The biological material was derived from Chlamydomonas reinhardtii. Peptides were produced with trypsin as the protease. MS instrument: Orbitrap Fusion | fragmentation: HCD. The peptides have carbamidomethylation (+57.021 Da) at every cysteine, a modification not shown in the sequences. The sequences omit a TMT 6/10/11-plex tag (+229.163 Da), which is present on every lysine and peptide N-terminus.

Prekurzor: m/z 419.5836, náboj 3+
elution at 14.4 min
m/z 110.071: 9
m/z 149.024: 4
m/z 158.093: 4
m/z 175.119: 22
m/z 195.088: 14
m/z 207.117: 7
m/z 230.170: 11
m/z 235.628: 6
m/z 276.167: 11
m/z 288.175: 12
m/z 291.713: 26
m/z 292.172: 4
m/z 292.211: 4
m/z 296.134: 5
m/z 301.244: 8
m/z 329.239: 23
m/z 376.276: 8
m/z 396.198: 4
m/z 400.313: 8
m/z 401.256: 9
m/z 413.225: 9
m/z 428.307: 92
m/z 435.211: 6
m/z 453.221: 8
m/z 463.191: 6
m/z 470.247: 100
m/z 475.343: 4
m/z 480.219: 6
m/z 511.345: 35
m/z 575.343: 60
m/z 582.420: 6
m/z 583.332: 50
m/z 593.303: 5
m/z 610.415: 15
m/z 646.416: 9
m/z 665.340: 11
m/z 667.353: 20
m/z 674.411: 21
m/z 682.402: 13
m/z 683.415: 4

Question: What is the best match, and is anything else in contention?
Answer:
- VVM[Oxidation]VLGHTR (confidence 0.99)

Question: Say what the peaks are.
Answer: 175.119 = y1, 276.167 = y2, 413.225 = y3, 207.117 = y3^2, 470.247 = y4, 235.628 = y4^2, 583.332 = y5, 292.172 = y5^2, 682.402 = y6, 329.239 = b1, 428.307 = b2, 575.343 = b3, 674.411 = b4, 158.093 = y1-NH3, 396.198 = y3-NH3, 453.221 = y4-NH3, 511.345 = b3-CH4SO, 610.415 = b4-CH4SO, 301.244 = a1, 400.313 = a2, 646.416 = a4, 195.088 = int. GH, 296.134 = int. GHT, 110.071 = imm H, 230.170 = cleaved tag

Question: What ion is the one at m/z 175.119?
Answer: The peak at m/z 175.119 is y1: the last residue (R), charge 1+.

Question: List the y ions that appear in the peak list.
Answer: y1, y2, y3, y4, y5 and y6.

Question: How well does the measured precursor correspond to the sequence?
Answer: The deviation from the calculated m/z of 419.5831 is +1.3 ppm.

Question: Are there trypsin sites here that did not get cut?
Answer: It has none.